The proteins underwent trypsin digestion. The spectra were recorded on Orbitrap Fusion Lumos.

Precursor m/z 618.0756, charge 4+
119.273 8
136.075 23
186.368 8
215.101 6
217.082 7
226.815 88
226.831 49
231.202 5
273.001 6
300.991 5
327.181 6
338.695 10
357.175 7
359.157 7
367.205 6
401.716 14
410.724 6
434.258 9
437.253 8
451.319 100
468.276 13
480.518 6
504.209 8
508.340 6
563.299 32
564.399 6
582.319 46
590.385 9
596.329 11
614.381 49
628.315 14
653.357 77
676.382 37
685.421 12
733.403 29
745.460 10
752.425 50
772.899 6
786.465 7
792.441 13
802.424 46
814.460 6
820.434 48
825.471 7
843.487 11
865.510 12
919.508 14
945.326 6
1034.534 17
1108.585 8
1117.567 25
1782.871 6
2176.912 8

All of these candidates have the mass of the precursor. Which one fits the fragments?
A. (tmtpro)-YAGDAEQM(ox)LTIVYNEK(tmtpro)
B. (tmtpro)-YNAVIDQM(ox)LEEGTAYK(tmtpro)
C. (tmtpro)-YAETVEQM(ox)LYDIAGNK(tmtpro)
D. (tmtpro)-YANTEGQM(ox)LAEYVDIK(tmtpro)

It's B: (tmtpro)-YNAVIDQM(ox)LEEGTAYK(tmtpro). Series b and y, matched ions: 3 for A, 11 for B, 2 for C and 4 for D.

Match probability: 99%
Ions assigned: Imm-Y = 136.075; internal-IDQ = 357.175; internal-EGTA = 359.157; y1 = 451.319; b1 = 468.276; internal-IDQM(ox) = 504.209; b2 = 582.319; y2 = 614.381; b3 = 653.357; y3 = 685.421; b4 = 752.425; y4 = 786.465; y5-H2O = 825.471; y5 = 843.487; b5 = 865.510; b7 = 1108.585